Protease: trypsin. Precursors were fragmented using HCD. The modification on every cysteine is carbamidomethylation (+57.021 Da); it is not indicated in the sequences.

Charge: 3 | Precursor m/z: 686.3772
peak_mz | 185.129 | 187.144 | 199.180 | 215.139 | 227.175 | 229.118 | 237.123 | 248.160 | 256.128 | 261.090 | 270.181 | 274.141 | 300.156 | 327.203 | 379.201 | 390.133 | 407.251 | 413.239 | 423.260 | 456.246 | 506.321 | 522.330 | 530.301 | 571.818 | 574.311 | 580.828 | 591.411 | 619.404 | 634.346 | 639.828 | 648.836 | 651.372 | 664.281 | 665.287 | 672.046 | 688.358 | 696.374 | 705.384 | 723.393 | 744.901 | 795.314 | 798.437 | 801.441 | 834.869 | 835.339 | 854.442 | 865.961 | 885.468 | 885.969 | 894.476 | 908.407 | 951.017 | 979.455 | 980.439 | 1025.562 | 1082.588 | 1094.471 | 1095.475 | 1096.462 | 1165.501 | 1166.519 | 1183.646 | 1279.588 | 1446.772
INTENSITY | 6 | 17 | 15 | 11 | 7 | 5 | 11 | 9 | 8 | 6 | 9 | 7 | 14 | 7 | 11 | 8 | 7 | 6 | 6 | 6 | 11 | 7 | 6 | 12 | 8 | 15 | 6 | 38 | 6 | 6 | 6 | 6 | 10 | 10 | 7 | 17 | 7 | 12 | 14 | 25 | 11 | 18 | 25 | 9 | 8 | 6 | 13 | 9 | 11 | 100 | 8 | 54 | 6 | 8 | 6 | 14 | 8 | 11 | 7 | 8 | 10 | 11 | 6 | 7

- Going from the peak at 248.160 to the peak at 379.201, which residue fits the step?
  Delta = 131.041; match: methionine (M) (residue mass 131.040).

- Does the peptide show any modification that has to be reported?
  Yep: carbamylation on the N-terminus.

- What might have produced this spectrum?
  1. [Carbamyl]-LLGELLLDRHNFTIMTK (very strong)

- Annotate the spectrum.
    894.48 y15++
  951.02 y16++
  801.44 y13++
  744.90 y12++
  187.14 internal-TI-CO
  688.36 y11++
  199.18 internal-LL-CO
  300.16 internal-LGE
  865.96 y14++
  379.20 y3
  215.14 internal-TI
  885.97 y15-NH3++
  270.18 b2
  248.16 y2
  885.47 y15-H2O++
  574.31 y9++
  227.18 internal-LL
  327.20 b3
  1446.77 b12-H2O
  413.24 internal-LGEL
  634.35 y16+++
  456.25 b4
  854.44 y7
  229.12 internal-LD